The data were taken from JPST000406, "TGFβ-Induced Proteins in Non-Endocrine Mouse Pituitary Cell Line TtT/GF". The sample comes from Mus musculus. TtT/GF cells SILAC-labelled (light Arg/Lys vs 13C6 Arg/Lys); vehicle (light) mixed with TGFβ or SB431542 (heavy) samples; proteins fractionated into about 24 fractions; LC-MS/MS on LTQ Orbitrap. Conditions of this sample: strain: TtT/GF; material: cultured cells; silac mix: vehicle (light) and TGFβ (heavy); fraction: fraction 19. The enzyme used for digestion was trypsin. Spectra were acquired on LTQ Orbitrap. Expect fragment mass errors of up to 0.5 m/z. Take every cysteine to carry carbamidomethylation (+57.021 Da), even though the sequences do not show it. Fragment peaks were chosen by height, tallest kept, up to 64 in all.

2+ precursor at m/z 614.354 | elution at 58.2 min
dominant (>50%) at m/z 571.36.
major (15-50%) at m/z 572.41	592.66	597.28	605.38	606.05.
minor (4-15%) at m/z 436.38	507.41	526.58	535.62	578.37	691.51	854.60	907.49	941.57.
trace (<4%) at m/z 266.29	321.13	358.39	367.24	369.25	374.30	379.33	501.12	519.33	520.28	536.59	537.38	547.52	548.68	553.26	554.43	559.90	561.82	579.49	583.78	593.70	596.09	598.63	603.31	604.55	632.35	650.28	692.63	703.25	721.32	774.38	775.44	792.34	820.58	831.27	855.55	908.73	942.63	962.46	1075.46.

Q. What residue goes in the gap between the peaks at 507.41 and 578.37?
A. The gap equals 70.96 and corresponds to alanine (A), which has a residue mass of 71.04.

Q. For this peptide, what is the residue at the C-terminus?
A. The residue is lysine (K).

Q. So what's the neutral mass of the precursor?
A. Take the m/z, subtract 1.00728, multiply what remains by 2, and you get 1226.693 Da.

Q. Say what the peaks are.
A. 605.38 precursor-H2O²⁺; 941.57 y9; 691.51 y7; 578.37 y6; 436.38 y4; 507.41 y5; 854.60 y8; 535.62 y10²⁺; 692.63 y7 M+1; 942.63 y9 M+1; 1075.46 b11; 792.34 b8; 579.49 y6 M+1; 855.55 y8 M+1

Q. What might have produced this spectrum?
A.
  TGQSYLAAGLLK(+6) | 0.99

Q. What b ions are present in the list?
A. b8 and b11.